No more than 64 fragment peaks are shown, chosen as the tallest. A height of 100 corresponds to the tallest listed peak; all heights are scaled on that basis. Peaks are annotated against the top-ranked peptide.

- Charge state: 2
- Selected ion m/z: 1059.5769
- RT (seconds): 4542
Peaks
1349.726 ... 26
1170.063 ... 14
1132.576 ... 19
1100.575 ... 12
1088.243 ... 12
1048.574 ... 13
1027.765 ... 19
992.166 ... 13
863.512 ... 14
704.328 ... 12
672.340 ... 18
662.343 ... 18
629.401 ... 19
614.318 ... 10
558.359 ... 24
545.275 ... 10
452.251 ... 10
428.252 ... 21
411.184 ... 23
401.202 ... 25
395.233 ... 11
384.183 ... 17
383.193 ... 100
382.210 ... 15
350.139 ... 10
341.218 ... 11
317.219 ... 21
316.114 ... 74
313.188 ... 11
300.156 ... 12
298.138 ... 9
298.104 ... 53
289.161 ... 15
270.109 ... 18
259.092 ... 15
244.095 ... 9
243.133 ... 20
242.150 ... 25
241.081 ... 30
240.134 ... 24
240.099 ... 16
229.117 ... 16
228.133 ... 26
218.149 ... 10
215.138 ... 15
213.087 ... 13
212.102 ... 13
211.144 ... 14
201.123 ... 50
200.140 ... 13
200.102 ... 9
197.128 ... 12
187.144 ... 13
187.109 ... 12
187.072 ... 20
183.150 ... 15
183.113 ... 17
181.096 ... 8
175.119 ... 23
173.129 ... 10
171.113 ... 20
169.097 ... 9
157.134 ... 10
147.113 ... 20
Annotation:
b3	316.114
b3-H2O	298.104
y2-NH3	201.123
b2-H2O	241.081
y14	1349.726
int LGG	228.133
y5	558.359
b4-H2O	411.184
y4-NH3	428.252
y3	317.219
y1	147.113
y6	629.401
b2	259.092
y8	863.512
y2-H2O	200.140
int EGI	300.156
int LQV	341.218
int ALQ	313.188
y2	218.149
int GAA	200.102
Ranked matches:
1. EEGILGGISSGAAIYAALQVAK (prob. 90%)
Modified residues: none
Chemical formula: C94H156N24O31
Theoretical neutral mass: 2117.1368 Da
Share of listed intensity explained: 39%
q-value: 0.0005
Order not fixed by the main ion series: I4-I8, S9-I14, Y15-A16, L18-Q19

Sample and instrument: Proteomics-type runs of Bacillus samples. Conditions of this sample: organism: Bacillus sp. Peptides were generated by digestion with trypsin.